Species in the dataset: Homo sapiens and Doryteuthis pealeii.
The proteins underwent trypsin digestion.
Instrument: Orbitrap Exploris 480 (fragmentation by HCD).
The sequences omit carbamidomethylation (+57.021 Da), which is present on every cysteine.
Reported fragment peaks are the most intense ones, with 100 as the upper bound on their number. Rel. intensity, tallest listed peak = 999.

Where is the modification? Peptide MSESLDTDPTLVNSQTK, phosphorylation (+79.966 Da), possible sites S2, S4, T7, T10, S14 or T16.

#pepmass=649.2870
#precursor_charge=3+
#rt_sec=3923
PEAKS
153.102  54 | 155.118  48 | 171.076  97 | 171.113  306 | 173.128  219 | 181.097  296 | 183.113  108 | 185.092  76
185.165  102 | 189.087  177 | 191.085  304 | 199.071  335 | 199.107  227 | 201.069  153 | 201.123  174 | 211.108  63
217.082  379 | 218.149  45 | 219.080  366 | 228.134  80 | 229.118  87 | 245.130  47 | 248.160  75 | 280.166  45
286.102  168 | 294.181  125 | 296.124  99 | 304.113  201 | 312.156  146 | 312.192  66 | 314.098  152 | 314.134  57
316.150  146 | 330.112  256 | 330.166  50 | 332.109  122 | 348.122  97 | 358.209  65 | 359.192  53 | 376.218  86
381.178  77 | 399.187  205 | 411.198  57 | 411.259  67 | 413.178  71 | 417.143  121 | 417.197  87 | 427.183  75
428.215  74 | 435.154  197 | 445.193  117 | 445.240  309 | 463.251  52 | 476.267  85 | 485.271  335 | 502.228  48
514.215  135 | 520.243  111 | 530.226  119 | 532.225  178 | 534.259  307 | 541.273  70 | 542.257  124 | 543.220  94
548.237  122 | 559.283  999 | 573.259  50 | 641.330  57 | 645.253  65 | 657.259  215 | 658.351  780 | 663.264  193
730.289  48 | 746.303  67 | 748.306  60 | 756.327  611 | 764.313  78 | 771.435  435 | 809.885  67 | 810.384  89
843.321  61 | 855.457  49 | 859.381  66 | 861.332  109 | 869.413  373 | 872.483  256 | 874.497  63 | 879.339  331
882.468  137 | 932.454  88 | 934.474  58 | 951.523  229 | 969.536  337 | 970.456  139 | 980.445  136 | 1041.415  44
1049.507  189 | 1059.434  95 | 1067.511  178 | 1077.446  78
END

Checked against y2 at 248.160 and y3 at 376.218: S14 fits, no fit for T16. Localization to S14 is in line with y5 at 657.259, y6 at 756.327 and y7 at 869.413; localization to T10 is not. S14 fits y6 at 756.327, y7 at 869.413 and b8 at 879.339; the alternative, T7, fails to. The position is S14, as in MSESLDTDPTLVNS[Phospho]QTK.

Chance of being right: 98%
Marked peaks:
248.160: y2
376.218: y3
543.220: y4
657.259: y5
756.327: y6
869.413: y7
970.456: y8
1067.511: y9
534.259: y9 2+
219.080: b2
348.122: b3
435.154: b4
548.237: b5
663.264: b6
764.313: b7
879.339: b8
1077.446: b10
358.209: y3-H2O
359.192: y3-NH3
445.240: y4-H3PO4
559.283: y5-H3PO4
658.351: y6-H3PO4
771.435: y7-H3PO4
872.483: y8-H3PO4
969.536: y9-H3PO4
1049.507: y9-H2O
485.271: y9-H3PO4 2+
201.069: b2-H2O
330.112: b3-H2O
417.143: b4-H2O
530.226: b5-H2O
645.253: b6-H2O
746.303: b7-H2O
861.332: b8-H2O
1059.434: b10-H2O
191.085: a2
520.243: a5
171.113: int(PT-CO)
173.128: int(SL-CO)
181.097: int(PT-H2O)
183.113: int(SL-H2O)
189.087: int(SE-CO)
199.071: int(SE-H2O)
199.107: int(PT)
201.123: int(SL)
217.082: int(SE)
229.118: int(LD)
286.102: int(SES-H2O)
294.181: int(PTL-H2O)
296.124: int(TDP-H2O)
304.113: int(SES)
312.156: int(ESL-H2O)
312.192: int(PTL)
314.098: int(DTD-H2O)
314.134: int(TDP)
316.150: int(SLD)
330.166: int(ESL)
332.109: int(DTD)
411.259: int(PTLV)
417.197: int(SESL)
445.193: int(ESLD)